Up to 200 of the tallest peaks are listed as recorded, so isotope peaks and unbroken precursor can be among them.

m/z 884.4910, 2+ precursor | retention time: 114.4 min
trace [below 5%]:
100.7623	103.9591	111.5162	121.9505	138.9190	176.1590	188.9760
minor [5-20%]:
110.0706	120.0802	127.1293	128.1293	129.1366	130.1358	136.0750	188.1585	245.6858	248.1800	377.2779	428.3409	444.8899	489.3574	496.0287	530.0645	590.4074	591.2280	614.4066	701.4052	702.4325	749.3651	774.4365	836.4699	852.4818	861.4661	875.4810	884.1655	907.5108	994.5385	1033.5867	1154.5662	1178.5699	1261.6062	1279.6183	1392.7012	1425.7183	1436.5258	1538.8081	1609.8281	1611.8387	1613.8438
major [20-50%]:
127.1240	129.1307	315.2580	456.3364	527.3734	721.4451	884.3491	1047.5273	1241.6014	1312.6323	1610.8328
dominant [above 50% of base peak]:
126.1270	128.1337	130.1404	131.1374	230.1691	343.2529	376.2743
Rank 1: (+229.16)-LLASC(+57.02)SADMTIK(+229.16), 0.99
Modified residues: a TMT 6/10/11-plex tag on the N-terminus, carbamidomethylation on C5 and a TMT 6/10/11-plex tag on K12
Molecular formula: C70[13C]8H136N16[15N]2O23S2
Precursor error: -0.1 ppm
Matched intensity: 81%
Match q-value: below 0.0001
Protein: Platelet-activating factor acetylhydrolase IB subunit beta (PAFAH1B1, B0LSW3)
Residues: 164-175
Organism: Felis catus
Residues the ladder does not order: none
Annotated peaks: intact tag 230.1691 | tag reporter 131.1374 | tag reporter 130.1404 | tag reporter 126.1270 | y1 376.2743 | tag reporter 128.1337 | b1 343.2529 | b2 456.3364 | b8 1047.5273 | tag reporter 129.1307 | tag reporter 127.1240 | b3 527.3734 | y4 721.4451 | y10 1312.6323 | a1 315.2580 | y9 1241.6014 | p-H2O²⁺ 875.4810 | y3 590.4074 | y11 1425.7183 | y2 489.3574 | b5 774.4365 | y7 994.5385 | b4 614.4066 | b9 1178.5699 | b10 1279.6183 | b10-H2O 1261.6062 | tag reporter 129.1366 | b6 861.4661 | b11 1392.7012 | tag reporter 127.1293 | y5 836.4699 | y1 M+1 377.2779 | y8 1154.5662 | tag reporter 130.1358 | a2 428.3409 | tag reporter 128.1293 | y6 907.5108

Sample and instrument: The sample originates from Felis catus. The sample: material: kidney cortex. Enzyme used for proteolysis: trypsin. Spectrometer: Orbitrap Fusion Lumos.